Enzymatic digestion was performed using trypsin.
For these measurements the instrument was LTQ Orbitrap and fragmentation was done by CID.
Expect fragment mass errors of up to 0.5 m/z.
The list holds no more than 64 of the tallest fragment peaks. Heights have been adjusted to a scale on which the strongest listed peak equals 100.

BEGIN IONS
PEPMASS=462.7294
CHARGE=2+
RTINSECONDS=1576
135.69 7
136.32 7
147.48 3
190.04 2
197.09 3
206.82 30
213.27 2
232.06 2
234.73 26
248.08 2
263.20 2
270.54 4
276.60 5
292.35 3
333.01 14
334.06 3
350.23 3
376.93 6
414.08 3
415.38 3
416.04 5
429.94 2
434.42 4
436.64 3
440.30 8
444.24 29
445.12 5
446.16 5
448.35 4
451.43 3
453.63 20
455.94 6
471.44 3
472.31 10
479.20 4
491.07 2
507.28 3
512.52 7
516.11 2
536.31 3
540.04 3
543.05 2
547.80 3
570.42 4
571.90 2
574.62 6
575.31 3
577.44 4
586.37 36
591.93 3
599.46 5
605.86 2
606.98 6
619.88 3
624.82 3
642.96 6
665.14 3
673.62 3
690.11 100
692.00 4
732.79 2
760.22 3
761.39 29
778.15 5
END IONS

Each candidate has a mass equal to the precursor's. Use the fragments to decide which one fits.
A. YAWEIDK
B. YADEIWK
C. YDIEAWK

Choice B, YADEIWK. For the b and y ions, the match counts are 5 for A, 11 for B and 5 for C.

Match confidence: 99%
Assignments: {"y2": 333.01, "y3": 446.16, "y5": 690.11, "y6": 761.39, "b2": 234.73, "b6": 778.15, "b6-H2O": 760.22, "a2": 206.82, "parent-H2O 2+": 453.63}